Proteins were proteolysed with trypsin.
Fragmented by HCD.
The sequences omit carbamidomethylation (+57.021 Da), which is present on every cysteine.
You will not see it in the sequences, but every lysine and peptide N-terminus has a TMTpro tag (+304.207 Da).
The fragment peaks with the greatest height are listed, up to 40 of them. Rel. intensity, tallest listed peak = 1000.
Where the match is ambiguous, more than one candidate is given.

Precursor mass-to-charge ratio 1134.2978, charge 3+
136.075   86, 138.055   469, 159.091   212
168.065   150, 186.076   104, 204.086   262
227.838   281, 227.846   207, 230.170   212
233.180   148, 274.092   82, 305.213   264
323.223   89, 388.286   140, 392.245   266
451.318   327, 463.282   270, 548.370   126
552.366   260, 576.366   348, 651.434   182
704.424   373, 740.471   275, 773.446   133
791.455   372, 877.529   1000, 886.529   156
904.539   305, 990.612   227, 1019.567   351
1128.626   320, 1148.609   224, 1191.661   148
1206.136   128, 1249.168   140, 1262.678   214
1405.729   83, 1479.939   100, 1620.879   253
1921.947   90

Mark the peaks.
y1 +K 451.318, y2 +T 552.366, y3 +V 651.434, y5 +PE 877.529, y6 +L 990.612, y8 +GK 1479.939, y8 2+ 740.471, y16 2+ 1191.661, y17 2+ +N(deam) 1249.168, b1 +S 392.245, b2 +A 463.282, b3 +L 576.366, b4 +Q 704.424, b5 +S 791.455, b6 +I 904.539, b7 +N(deam) 1019.567, b8 +E 1148.609, b10 +WA 1405.729, b15 1921.947, b17 2+ +GK 1206.136, b18 2+ +L 1262.678, b5-H2O 773.446, b6-H2O 886.529, a3 548.370, parent-NH3 3+ 1128.626, immonium W 159.091, intact tag 305.213

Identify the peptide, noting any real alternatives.
SALQSIN(deam)EWAAQTTDGKLPEVTK (confidence 99%)

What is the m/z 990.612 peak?
m/z: 990.612 | Ion: y6 | Description: the last 6 residues (LPEVTK), charge 1+

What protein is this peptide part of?
Serpin H1 (SERPINH1, P50454), residues 168 to 190.

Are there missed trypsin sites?
Yes, 1: after K17.

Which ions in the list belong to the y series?
y1, y2, y3, y5, y6, y8, y16 and y17.